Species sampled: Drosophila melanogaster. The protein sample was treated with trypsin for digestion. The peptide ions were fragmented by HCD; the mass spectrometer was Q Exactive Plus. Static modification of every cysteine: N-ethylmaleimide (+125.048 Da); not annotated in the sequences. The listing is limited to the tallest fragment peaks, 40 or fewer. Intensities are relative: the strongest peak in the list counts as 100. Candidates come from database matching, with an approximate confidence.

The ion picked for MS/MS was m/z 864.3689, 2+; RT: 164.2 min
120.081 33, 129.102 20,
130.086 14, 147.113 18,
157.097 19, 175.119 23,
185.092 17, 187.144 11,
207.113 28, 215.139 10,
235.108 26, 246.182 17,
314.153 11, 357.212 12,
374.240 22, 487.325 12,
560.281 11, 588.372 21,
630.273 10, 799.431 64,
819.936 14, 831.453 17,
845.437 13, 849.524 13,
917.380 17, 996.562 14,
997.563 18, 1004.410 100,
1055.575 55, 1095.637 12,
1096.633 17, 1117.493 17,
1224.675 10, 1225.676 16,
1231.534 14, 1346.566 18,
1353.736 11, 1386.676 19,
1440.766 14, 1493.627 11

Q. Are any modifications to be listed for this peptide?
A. No reportable modification.

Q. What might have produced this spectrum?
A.
1. SFFDNISCEAAQDR - firm

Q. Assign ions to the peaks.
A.
175.119 y1 +R
560.281 y5
917.380 y7 +CE
1004.410 y8 +S
1117.493 y9 +I
1231.534 y10 +N
1346.566 y11 +D
1493.627 y12 +F
235.108 b2 +SF
207.113 a2
120.081 imm. F

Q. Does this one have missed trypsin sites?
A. Missed cleavages: none.